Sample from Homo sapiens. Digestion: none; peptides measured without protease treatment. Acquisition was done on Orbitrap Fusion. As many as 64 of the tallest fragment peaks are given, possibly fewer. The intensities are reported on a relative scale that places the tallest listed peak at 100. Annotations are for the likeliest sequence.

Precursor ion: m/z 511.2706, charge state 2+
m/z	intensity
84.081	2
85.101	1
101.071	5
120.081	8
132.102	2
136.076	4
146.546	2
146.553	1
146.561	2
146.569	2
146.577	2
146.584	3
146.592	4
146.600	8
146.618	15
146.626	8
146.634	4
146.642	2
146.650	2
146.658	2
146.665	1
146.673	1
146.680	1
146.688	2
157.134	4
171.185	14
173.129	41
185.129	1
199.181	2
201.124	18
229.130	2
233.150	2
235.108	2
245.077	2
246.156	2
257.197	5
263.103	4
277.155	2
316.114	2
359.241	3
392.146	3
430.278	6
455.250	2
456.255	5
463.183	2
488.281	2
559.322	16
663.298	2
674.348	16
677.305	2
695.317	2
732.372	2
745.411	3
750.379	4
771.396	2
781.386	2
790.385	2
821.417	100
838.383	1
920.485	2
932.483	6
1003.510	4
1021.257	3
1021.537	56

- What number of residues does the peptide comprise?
  It contains 9 residues.

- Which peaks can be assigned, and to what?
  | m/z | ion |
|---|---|
| 120.08 | imm F |
| 157.13 | int AI-28 |
| 173.13 | a2 |
| 185.13 | int AI |
| 201.12 | b2 |
| 229.13 | y2-17 |
| 235.11 | int FD-28 |
| 245.08 | int DE |
| 246.16 | y2 |
| 263.10 | int FD |
| 316.11 | int DEA |
| 359.24 | y3 |
| 392.15 | int FDE |
| 430.28 | y4 |
| 463.18 | int FDEA |
| 559.32 | y5 |
| 663.30 | b6 |
| 674.35 | y6 |
| 821.42 | y7 |
| 920.49 | y8 |
| 932.48 | b8 |
| 1021.54 | prec |

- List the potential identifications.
  TVFDEAIRA
ID confidence: firm, 99%
Next best: none found

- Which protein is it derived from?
  Ras-related C3 botulinum toxin substrate 1 (RAC1, P63000), residues 167 to 175 (shared; other genes: 2).